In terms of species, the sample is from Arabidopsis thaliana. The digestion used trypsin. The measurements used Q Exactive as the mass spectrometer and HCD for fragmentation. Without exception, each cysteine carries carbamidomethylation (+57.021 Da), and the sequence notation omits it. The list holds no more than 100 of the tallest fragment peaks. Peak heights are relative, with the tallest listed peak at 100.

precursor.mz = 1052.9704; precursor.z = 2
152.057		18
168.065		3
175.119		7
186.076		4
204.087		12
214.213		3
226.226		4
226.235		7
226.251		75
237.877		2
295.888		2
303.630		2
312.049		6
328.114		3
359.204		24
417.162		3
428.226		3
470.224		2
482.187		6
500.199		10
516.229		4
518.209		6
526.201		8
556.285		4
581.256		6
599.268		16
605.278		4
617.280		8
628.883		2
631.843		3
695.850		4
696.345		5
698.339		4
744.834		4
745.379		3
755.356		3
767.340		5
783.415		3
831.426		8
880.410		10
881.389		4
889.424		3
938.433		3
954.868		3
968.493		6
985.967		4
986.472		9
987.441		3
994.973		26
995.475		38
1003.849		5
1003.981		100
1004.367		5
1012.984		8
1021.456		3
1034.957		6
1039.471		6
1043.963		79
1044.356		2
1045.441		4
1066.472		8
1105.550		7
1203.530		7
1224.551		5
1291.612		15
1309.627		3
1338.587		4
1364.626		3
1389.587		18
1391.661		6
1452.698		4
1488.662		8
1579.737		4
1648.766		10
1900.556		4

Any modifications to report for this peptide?
Yes, the peptide has phosphorylation on S16.

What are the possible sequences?
ETDATVVGEHGQNLQS(+79.97)PSR, probability 0.98

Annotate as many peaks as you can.
175.119 y1, 328.114 b3-H2O, 359.204 y3, 417.162 b4, 428.226 y4-H3PO4, 500.199 b5-H2O, 518.209 b5, 526.201 y4, 556.285 y5-H3PO4, 599.268 b6-H2O, 617.280 b6, 695.850 y13-H3PO4^2+, 696.345 y13-H3PO4^2+ iso1, 698.339 b7-H2O, 744.834 y13^2+, 745.379 y14-H3PO4^2+, 755.356 b8-H2O, 767.340 y6, 783.415 y7-H3PO4, 831.426 y16-H3PO4^2+, 880.410 y16^2+, 881.389 y7, 968.493 y9-H3PO4, 1003.981 p-H3PO4^2+, 1021.456 b10-H2O, 1039.471 b10, 1043.963 p-H2O^2+, 1066.472 y9, 1105.550 y10-H3PO4, 1203.530 y10, 1224.551 b12, 1291.612 y12-H3PO4, 1338.587 b13, 1389.587 y12, 1488.662 y13, 1579.737 b15, 1648.766 b16-H3PO4

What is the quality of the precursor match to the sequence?
Calc. m/z 1052.9684, error +1.9 ppm.